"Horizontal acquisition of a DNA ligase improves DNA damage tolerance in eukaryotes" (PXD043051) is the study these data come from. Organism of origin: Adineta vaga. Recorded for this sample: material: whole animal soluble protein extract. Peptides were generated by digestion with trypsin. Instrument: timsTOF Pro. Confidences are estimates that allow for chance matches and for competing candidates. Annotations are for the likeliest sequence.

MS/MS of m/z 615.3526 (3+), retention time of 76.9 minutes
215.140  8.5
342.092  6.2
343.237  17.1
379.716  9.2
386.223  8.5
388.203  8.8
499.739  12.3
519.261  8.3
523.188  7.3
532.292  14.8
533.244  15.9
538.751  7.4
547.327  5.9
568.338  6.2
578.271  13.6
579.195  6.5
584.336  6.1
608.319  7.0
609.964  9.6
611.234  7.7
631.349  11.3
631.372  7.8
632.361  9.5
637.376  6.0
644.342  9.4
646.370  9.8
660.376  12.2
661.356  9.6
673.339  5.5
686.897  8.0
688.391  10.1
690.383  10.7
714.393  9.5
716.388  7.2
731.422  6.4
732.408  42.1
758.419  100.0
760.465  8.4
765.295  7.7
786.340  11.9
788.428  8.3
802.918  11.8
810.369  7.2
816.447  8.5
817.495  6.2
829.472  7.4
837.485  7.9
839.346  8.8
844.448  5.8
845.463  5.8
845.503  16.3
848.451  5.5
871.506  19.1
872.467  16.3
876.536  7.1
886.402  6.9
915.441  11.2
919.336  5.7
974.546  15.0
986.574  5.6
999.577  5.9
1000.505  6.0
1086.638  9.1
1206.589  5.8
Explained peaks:
758.419: y7
732.408: b6
871.506: y8
343.237: y3
845.503: b7
532.292: b4
631.349: b5
714.393: b6-H2O
644.342: y6-NH3
379.716: y7(2+)
1086.638: b9
817.495: a7
547.327: y5
999.577: y9
Rank 1: LRDFVTLQLPNGFPVK - 99%
Cleavages seen: 8 of 15 | Observed mass: 1843.036 Da | Residues whose order the peaks leave open: L1-F4, P10-N11, G12-F13, P14-K16